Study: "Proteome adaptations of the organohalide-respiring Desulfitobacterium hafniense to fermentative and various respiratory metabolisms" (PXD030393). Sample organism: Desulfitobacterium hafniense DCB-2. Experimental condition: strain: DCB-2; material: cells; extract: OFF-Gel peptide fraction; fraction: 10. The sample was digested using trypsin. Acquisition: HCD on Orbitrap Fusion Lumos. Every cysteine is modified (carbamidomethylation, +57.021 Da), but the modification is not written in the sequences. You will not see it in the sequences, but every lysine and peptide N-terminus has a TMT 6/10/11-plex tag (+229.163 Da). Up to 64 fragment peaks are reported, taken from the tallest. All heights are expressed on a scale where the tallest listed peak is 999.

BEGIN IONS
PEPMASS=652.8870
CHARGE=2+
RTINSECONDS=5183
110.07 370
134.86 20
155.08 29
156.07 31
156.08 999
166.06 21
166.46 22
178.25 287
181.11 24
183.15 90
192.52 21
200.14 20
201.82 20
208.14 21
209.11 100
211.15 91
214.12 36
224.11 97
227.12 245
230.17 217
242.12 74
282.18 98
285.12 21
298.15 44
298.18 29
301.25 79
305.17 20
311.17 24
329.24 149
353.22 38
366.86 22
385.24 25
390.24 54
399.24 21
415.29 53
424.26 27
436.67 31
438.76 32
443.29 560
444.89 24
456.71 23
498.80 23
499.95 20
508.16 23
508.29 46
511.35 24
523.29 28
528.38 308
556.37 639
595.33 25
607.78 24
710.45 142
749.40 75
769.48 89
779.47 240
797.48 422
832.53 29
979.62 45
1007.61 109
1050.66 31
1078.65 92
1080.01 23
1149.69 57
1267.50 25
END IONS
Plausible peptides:
1) VNIPGSPLAAH (99%)
PTMs: only the fixed ones; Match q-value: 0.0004; From protein: Radical SAM domain protein (Dhaf_1926, B8FR51); Position in protein: 234-244; Taxon: Desulfitobacterium hafniense; Neutral mass: 1303.759 Da; Cleavage: one end was not made by the enzyme; Residues the ladder does not order: P4-G5, P7-L8
Explained peaks: Imm-H 110.07; internal PG 155.08; y1 156.08; internal IP-28 183.15; y2-18 209.11; internal IP 211.15; internal PGS-18 224.11; y2 227.12; whole tag 230.17; internal PGS 242.12; internal PLA 282.18; y3 298.15; internal SPL 298.18; a1 301.25; b1 329.24; internal PLAA 353.22; a2 415.29; b2 443.29; y5 508.29; internal PGSPLA 523.29; a3 528.38; b3 556.37; y6 595.33; b5 710.45; y8 749.40; a6 769.48; b6-18 779.47; b6 797.48; a8 979.62; b8 1007.61; a9 1050.66; b9 1078.65; b10 1149.69